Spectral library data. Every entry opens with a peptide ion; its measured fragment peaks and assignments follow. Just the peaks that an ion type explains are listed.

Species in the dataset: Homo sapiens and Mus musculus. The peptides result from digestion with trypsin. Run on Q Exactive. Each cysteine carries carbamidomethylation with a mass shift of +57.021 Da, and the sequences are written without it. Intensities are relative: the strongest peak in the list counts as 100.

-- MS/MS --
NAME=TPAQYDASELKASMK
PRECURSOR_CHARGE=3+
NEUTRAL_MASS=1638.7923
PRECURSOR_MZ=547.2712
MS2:
(129.102 m/z, 100) (y1-H2O)
(130.086 m/z, 34) (y1-NH3)
(136.075 m/z, 33) (imm(Y))
(141.102 m/z, 21) (int. PA-CO)
(147.112 m/z, 33) (y1)
(169.097 m/z, 20) (int. PA)
(171.112 m/z, 43) (a2)
(199.107 m/z, 30) (b2)
(200.102 m/z, 38) (int. AQ)
(252.132 m/z, 9) (b3-H2O)
(270.142 m/z, 16) (b3)
(278.150 m/z, 11) (y2)
(279.094 m/z, 10) (int. YD)
(297.155 m/z, 22) (int. PAQ)
(339.201 m/z, 14) (y6^2)
(365.181 m/z, 9) (y3)
(398.199 m/z, 15) (b4)
(436.222 m/z, 34) (y4)
(447.238 m/z, 8) (y8^2)
(482.761 m/z, 19) (y9^2)
(513.587 m/z, 75) (y14^3)
(540.272 m/z, 17) (y10^2)
(564.315 m/z, 35) (y5)
(621.803 m/z, 36) (y11^2)
(676.288 m/z, 10) (b6)
(676.818 m/z, 15) (y12-H2O^2)
(677.305 m/z, 38) (y12-NH3^2)
(677.400 m/z, 13) (y6)
(685.826 m/z, 13) (y12^2)
(721.354 m/z, 36) (y13^2)
(769.868 m/z, 14) (y14^2)
(806.434 m/z, 16) (y7)
(893.467 m/z, 26) (y8)
(964.496 m/z, 13) (y9)
(1079.536 m/z, 23) (y10)
(1242.599 m/z, 25) (y11)
ID confidence: 0.99